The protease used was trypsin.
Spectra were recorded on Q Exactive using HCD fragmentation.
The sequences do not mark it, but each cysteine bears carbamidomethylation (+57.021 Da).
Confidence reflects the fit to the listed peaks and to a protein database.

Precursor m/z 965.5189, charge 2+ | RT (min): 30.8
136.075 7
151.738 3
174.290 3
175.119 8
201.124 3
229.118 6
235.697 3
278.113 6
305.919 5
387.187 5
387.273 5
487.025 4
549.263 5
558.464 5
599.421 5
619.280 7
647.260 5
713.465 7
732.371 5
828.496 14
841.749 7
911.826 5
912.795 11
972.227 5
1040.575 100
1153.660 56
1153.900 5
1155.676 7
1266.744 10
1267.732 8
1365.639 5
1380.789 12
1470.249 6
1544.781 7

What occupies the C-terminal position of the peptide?
Arginine, i.e. R.

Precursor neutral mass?
That works out to 1929.023 Da: (m/z − 1.00728) × 2.

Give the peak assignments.
imm. Y at 136.08 | y1 at 175.12 | a2 at 201.12 | b2 at 229.12 | int(YN) at 278.11 | b4 at 387.19 | y3 at 387.27 | y5 at 599.42 | b6-NH3 at 647.26 | y6 at 713.47 | y7 at 828.50 | y9 at 1040.58 | y10 at 1153.66 | y11 at 1266.74 | y12 at 1380.79

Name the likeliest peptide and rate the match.
1. VEGTYNILPDDNVLVIR | secure, 99%

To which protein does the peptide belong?
Jacalin-related lectin 10 (JAL10, Q8GWI7, Arabidopsis thaliana), residues 244 to 260 (not unique: other genes encoding it, 4).

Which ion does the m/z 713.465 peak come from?
Peak m/z 713.465 -> y6: the last 6 residues (NVLVIR), charge 1+.